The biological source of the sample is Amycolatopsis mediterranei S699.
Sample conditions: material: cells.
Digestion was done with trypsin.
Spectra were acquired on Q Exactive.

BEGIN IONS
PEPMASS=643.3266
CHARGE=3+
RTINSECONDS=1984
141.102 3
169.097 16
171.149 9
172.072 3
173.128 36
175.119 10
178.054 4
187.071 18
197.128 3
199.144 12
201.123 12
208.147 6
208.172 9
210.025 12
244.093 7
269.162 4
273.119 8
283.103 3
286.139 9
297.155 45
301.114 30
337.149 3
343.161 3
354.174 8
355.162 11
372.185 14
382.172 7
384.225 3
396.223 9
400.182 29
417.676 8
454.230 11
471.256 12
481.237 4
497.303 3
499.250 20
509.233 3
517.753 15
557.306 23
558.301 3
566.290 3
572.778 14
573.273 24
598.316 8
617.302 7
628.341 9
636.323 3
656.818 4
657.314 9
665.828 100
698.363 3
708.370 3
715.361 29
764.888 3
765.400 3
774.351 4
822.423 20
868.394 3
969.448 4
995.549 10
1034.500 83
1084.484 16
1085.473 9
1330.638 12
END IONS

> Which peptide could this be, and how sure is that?
GGGEVVVPAQPDGHAPGVER
Estimated confidence: 99%
Other candidates: none close

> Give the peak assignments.
- internal PA-CO, 141.102
- internal PA, 169.097
- internal VV-CO, 171.149
- b3+, 172.072
- y1+, 175.119
- internal GE, 187.071
- internal VP, 197.128
- internal VV, 199.144
- internal GGE, 244.093
- a4+, 273.119
- b4-H2O+, 283.103
- internal GEV, 286.139
- internal PAQ, 297.155
- b4+, 301.114
- internal GGEV, 343.161
- a5+, 372.185
- b5-H2O+, 382.172
- internal VPAQ, 396.223
- b5+, 400.182
- a6+, 471.256
- b6-H2O+, 481.237
- b6+, 499.250
- internal PAQPD, 509.233
- y10++, 517.753
- y5+, 557.306
- y11-H2O++, 572.778
- y11-NH3++, 573.273
- b7+, 598.316
- y12++, 617.302
- y6+, 628.341
- y13-H2O++, 656.818
- y13-NH3++, 657.314
- y13++, 665.828
- y14++, 715.361
- y7+, 765.400
- y8+, 822.423
- y10+, 1034.500
- y13+, 1330.638

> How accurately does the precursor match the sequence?
With a calculated m/z of 643.3255, the error comes to +1.6 ppm.